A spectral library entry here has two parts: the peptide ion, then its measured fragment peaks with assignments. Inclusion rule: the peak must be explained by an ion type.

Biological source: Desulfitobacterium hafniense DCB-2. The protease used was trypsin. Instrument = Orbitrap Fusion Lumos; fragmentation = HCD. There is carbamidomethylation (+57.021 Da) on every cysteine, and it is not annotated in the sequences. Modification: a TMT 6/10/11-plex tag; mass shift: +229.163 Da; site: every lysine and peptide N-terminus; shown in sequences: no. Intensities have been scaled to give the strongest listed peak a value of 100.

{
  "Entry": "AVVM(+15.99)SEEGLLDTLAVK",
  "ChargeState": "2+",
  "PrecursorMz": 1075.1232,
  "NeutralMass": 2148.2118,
  "peak_mz": [217.084, 230.172, 273.214, 286.179, 301.210, 312.158, 330.169, 359.252, 372.284, 376.279, 399.227, 400.279, 401.207, 471.353, 475.348, 499.348, 546.385, 582.385, 646.384, 659.470, 669.417, 705.420, 733.415, 743.497, 760.518, 798.461, 862.459, 875.545, 927.504, 984.525, 988.628, 991.503, 1043.117, 1048.525, 1097.609, 1101.715, 1158.735, 1159.738, 1161.613, 1210.695, 1287.775, 1325.720, 1389.712, 1399.803, 1416.825, 1503.851],
  "i": [5, 100, 32, 2, 93, 3, 5, 3, 44, 79, 3, 92, 3, 43, 43, 60, 38, 22, 11, 15, 10, 3, 4, 3, 33, 15, 3, 15, 19, 26, 10, 6, 3, 9, 15, 3, 12, 12, 4, 8, 5, 11, 3, 2, 3, 2],
  "assignment": ["internal SE", "cleaved tag", "a1", "internal TLA", "b1", "internal LDT-H2O", "internal LDT", "y1-NH3", "a2", "y1", "internal GLLD", "b2", "internal DTLA", "a3", "y2", "b3", "y3", "b4-CH4SO", "b4", "y4", "b5-CH4SO", "a5", "b5", "y5-NH3", "y5", "b6-CH4SO", "b6", "y6", "b7-CH4SO", "b8-CH4SO", "y7", "b7", "prec-CH4SO++", "b8", "b9-CH4SO", "y8", "y9", "y9 iso1", "b9", "b10-CH4SO", "y10", "b11-CH4SO", "b11", "y11-NH3", "y11", "y12"]
}
Chance of being right: 99%

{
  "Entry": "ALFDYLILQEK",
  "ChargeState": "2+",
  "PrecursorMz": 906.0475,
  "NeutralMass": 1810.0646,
  "peak_mz": [120.082, 136.077, 230.172, 273.214, 301.210, 376.279, 414.295, 487.314, 505.323, 539.252, 561.364, 616.351, 633.381, 676.392, 746.465, 811.463, 839.457, 859.549, 924.543, 952.541, 972.639, 1065.624, 1135.703],
  "i": [12, 11, 100, 9, 36, 36, 25, 7, 15, 9, 10, 7, 20, 82, 28, 12, 54, 16, 13, 58, 9, 28, 13],
  "assignment": ["Imm-F", "Imm-Y", "cleaved tag", "a1", "b1", "y1", "b2", "y2-H2O", "y2", "internal LFDY", "b3", "y3-NH3", "y3", "b4", "y4", "a5", "b5", "y5", "a6", "b6", "y6", "b7", "y7"]
}
Chance of being right: 99%

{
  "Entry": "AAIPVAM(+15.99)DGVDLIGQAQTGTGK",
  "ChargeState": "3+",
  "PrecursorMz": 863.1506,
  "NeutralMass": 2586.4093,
  "peak_mz": [101.072, 169.135, 186.089, 197.130, 200.104, 201.125, 219.081, 229.120, 230.172, 257.126, 263.072, 268.167, 272.126, 273.214, 299.173, 301.210, 320.093, 334.109, 344.252, 372.248, 376.279, 387.154, 391.131, 401.738, 415.204, 419.162, 433.301, 457.337, 485.333, 516.338, 530.232, 534.349, 573.361, 582.386, 587.254, 591.371, 653.460, 674.409, 681.455, 692.419, 724.498, 752.493, 802.468, 803.454, 820.479, 835.530, 873.505, 891.517, 899.529, 950.558, 1002.550, 1007.580, 1014.556, 1019.576, 1058.586, 1059.576, 1071.578, 1076.597, 1170.648, 1189.682, 1221.676, 1285.674, 1334.761, 1398.759],
  "i": [1, 2, 6, 2, 3, 3, 4, 2, 17, 4, 8, 3, 6, 2, 2, 8, 6, 9, 5, 34, 9, 7, 5, 2, 4, 2, 19, 11, 100, 1, 7, 10, 2, 6, 3, 28, 10, 5, 53, 27, 2, 39, 4, 7, 14, 3, 4, 15, 11, 4, 2, 3, 5, 4, 5, 6, 5, 26, 2, 4, 7, 8, 2, 2],
  "assignment": ["Imm-Q", "internal PV-CO", "internal GQ", "internal PV", "internal QA", "internal DL-CO", "internal AM(+15.99)", "internal DL", "cleaved tag", "internal GQA", "internal M(+15.99)D", "internal PVA", "internal DGV", "a1", "internal IGQ", "b1", "internal M(+15.99)DG", "internal AM(+15.99)D", "a2", "b2", "y1", "internal DGVD", "internal AM(+15.99)DG", "y6-H2O++", "internal PVAM(+15.99)", "internal M(+15.99)DGV", "y2", "a3", "b3", "y3-H2O", "internal PVAM(+15.99)D", "y3", "y4-H2O", "b4", "internal PVAM(+15.99)DG", "y4", "a5", "y5-H2O", "b5", "y5", "a6", "b6", "y6-H2O", "y6-NH3", "y6", "b7-CH4SO", "y7-H2O", "y7", "b7", "b8-CH4SO", "y8-NH3", "b9-CH4SO", "b8", "y8", "y9-H2O", "y9-NH3", "b9", "y9", "b10", "y10", "b11-CH4SO", "b11", "b12-CH4SO", "b12"]
}
Chance of being right: 99%

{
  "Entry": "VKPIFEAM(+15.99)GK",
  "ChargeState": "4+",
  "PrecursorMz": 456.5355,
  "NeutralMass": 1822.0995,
  "peak_mz": [102.056, 120.082, 183.150, 211.145, 230.172, 258.673, 277.120, 290.672, 301.246, 329.241, 343.754, 376.278, 392.281, 415.289, 433.300, 440.535, 440.787, 448.823, 516.338, 522.358, 568.406, 580.336, 586.880, 613.393, 622.398, 651.373, 686.500, 716.417, 896.639],
  "i": [9, 44, 4, 2, 54, 24, 4, 3, 7, 12, 49, 23, 11, 2, 100, 4, 5, 99, 24, 51, 2, 9, 69, 4, 13, 3, 5, 4, 2],
  "assignment": ["Imm-E", "Imm-F", "internal PI-CO", "internal PI", "cleaved tag", "y3-CH4SO++", "internal FE", "y3++", "a1", "b1", "b2++", "y1", "b3++", "y2-H2O", "y2", "prec-CH4SO++++", "prec-CH4SO++++ iso1", "b4++", "y3-CH4SO", "b5++", "internal KPI", "y3", "b6++", "b7-H2O++", "b7++", "y4", "b2", "y5-CH4SO", "b4"]
}
Chance of being right: 99%